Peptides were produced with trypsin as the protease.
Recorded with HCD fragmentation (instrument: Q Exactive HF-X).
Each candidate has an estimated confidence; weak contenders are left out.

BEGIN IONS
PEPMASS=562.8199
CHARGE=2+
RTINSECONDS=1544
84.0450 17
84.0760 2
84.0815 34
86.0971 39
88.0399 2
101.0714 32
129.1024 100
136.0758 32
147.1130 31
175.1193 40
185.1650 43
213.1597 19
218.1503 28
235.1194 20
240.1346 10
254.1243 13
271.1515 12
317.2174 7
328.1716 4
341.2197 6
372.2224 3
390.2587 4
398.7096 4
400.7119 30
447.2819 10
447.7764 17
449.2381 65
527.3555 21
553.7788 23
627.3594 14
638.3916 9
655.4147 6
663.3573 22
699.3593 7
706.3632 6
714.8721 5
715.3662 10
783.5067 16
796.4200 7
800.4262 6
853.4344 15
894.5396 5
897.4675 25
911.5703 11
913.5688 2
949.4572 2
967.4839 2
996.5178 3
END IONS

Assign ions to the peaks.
{"175.1193": "y(1) +R", "663.3573": "y(5)", "400.7119": "y(6)^2+ +H", "897.4675": "y(7) +P", "449.2381": "y(7)^2+", "84.0815": "immonium K-17", "86.0971": "immonium L/I"}

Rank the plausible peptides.
  KVPHNINFR 0.99
Another precursor seems to contribute: NRGPPPSWGR, 2+, precursor 562.29. Ions: b(2) 271.1515, b(3) 328.1716, y(6) 699.3593, b(7) 706.3632, y(8) 853.4344